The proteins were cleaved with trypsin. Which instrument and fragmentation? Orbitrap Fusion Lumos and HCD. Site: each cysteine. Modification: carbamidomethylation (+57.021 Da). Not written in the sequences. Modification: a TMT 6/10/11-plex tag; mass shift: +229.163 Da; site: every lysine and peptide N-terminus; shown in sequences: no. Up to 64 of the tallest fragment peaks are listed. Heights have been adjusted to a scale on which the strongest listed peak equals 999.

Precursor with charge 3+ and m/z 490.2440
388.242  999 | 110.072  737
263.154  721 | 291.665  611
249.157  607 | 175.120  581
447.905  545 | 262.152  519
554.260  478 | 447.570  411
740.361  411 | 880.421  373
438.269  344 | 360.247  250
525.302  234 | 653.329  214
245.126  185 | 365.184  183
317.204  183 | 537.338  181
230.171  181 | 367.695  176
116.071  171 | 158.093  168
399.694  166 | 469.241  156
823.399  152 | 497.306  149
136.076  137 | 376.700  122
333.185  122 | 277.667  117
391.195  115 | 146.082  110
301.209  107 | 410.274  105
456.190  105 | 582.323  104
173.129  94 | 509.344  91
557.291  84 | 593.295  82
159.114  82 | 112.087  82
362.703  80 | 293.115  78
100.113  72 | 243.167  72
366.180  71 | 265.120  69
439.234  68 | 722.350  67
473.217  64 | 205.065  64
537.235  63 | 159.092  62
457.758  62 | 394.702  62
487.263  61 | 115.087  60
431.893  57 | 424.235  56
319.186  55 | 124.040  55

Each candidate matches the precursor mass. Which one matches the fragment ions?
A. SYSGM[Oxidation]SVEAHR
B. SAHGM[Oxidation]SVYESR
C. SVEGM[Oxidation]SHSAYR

B, i.e. SAHGM[Oxidation]SVYESR. Matched b and y ions per candidate: 2 for A, 13 for B and 2 for C.

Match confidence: confident
Ions assigned: y1 at 175.120 | y2 at 262.152 | y3 at 391.195 | y4 at 554.260 | y5 at 653.329 | y6 at 740.361 | b1 at 317.204 | b2 at 388.242 | b3 at 525.302 | b3²⁺ at 263.154 | b4 at 582.323 | b4²⁺ at 291.665 | b5²⁺ at 365.184 | y1-NH3 at 158.093 | y2-NH3 at 245.126 | y4-NH3 at 537.235 | y6-H2O at 722.350 | y7-CH4SO at 823.399 | y8-CH4SO at 880.421 | b6-H2O²⁺ at 399.694 | a2 at 360.247 | a3 at 497.306 | int GM[Oxidation] at 205.065 | int YE-CO at 265.120 | int YE at 293.115 | Imm-H at 110.072 | Imm-R-NH3 at 112.087 | Imm-Y at 136.076 | intact tag at 230.171